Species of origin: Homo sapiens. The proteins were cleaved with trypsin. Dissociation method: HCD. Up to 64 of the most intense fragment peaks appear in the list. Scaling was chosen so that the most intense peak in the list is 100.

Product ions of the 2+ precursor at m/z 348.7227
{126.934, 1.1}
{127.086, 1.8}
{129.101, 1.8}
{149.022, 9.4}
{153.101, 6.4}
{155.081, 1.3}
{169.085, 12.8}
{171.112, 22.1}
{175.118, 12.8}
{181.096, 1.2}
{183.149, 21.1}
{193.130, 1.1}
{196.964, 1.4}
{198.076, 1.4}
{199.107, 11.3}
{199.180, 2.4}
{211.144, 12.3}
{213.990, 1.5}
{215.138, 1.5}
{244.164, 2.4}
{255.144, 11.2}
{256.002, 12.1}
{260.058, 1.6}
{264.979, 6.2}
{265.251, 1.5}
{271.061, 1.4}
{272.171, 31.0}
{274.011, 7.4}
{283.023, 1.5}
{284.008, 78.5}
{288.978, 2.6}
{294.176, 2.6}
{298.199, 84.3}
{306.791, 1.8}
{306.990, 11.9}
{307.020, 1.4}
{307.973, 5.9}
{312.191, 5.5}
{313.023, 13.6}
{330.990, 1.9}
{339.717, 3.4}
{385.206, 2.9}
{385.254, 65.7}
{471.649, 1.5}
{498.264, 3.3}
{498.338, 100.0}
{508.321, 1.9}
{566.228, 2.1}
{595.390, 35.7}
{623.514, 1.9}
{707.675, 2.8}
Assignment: TPLLPR
Conf.: more likely than not, 70%
Could also be: TPILPR - less likely, 25%
The I/L forms fit the peaks equally well.
Peaks accounted for for the leading candidate:
ion	m/z
a_2	171.112
y_1	175.118
b_2-H2O	181.096
PL-CO internal	183.149
b_2	199.107
PL internal	211.144
y_2-NH3	255.144
y_2	272.171
y_5++	298.199
b_3	312.191
p-H2O++	339.717
y_3	385.254
y_4	498.338
y_5	595.390